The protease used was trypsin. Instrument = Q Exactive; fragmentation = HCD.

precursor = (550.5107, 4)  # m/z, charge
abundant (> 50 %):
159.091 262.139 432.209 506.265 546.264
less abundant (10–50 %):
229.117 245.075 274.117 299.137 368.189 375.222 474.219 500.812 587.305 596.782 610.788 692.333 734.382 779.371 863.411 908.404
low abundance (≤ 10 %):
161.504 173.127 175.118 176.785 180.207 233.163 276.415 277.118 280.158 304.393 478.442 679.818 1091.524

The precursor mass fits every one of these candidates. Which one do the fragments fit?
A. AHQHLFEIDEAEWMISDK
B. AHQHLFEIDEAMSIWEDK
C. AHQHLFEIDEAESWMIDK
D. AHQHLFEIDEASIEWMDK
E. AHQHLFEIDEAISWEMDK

Answer: C (AHQHLFEIDEAESWMIDK).

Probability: 99%
What each peak is:
ion	m/z
imm(W)	159.091
internal-ID	229.117
internal-DE	245.075
y(2)	262.139
internal-SW	274.117
internal-FE	277.118
y(3)	375.222
b(7)^2	432.209
b(4)	474.219
y(4)	506.265
b(9)^2	546.264
b(5)	587.305
b(10)^2	610.788
y(5)	692.333
y(6)	779.371
b(7)	863.411
y(7)	908.404
b(9)	1091.524